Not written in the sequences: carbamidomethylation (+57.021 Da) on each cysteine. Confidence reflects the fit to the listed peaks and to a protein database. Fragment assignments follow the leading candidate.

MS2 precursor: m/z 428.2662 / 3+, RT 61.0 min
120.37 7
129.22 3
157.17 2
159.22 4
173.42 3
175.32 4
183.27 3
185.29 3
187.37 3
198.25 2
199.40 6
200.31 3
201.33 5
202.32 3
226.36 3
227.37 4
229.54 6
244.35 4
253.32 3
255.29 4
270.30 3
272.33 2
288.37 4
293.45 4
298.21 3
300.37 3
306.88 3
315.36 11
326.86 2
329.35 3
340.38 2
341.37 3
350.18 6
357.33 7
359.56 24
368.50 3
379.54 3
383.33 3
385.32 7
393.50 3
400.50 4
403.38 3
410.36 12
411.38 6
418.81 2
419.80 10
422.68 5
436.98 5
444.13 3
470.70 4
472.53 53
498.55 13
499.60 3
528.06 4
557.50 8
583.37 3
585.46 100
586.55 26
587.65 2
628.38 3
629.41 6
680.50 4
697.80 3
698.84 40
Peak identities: {"498.55": "y4", "244.35": "b2 +RS", "359.56": "b3 +D", "472.53": "b4 +I", "585.46": "b5 or y5", "698.84": "y6 or b6", "499.60": "y4 13C"}
Proposed peptide: RSDILLSLRPL (high, 99%)
Elemental formula: C57H103N17O16
Precursor mass error: -0.1 ppm
Share of listed intensity explained: 48%
Bonds covered: 4 of 10
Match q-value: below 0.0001
Taxon: Mus musculus
Neutral mass: 1281.777 Da
Order not shown by the fragments: R1-S2, L5-S7, L8-L11

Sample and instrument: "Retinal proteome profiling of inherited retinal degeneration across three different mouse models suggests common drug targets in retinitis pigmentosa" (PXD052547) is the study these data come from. Species sampled: Mus musculus. Experimental condition: material: retina; genotype: RhoP23H/WT heterozygous; health: retinitis pigmentosa model (autosomal dominant). Digestion protease: trypsin. Mass spectrometer Orbitrap Fusion Lumos, fragmentation HCD. Fragments were measured at unit resolution, so match them within 0.5 m/z.